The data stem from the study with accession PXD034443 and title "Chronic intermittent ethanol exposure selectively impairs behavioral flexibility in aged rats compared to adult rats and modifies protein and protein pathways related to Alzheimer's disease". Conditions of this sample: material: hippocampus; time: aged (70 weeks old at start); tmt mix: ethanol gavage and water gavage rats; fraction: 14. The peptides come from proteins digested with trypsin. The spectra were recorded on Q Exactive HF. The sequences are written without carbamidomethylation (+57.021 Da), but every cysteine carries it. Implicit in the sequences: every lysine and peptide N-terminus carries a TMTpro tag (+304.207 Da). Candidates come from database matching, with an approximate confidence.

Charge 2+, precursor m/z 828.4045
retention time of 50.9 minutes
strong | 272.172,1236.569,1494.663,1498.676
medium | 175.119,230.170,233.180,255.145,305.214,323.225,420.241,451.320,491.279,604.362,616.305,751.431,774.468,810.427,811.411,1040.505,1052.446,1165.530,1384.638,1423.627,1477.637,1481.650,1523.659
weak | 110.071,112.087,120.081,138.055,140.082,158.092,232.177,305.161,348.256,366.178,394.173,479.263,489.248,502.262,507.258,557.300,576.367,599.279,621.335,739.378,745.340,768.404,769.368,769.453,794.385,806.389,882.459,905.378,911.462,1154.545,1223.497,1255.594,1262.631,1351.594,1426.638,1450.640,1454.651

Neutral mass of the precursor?
Applying (m/z − 1.00728) × 2 yields 1654.794 Da.

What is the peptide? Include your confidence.
DAIFCENTEPR, probability 99%

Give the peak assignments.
{"112.087": "imm. R-NH3", "120.081": "imm. F", "158.092": "y1-NH3", "175.119": "y1", "255.145": "y2-NH3", "272.172": "y2", "305.214": "whole tag", "420.241": "b1", "491.279": "b2", "502.262": "y4", "576.367": "a3", "599.279": "y5-NH3", "604.362": "b3", "616.305": "y5", "745.340": "y6", "751.431": "b4", "905.378": "y7", "911.462": "b5", "1040.505": "b6", "1052.446": "y8", "1154.545": "b7", "1165.530": "y9", "1236.569": "y10", "1255.594": "b8", "1384.638": "b9"}

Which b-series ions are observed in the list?
b1, b2, b3, b4, b5, b6, b7, b8 and b9.

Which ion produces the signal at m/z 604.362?
The peak at m/z 604.362 is b3: the first 3 residues (DAI), charge 1+.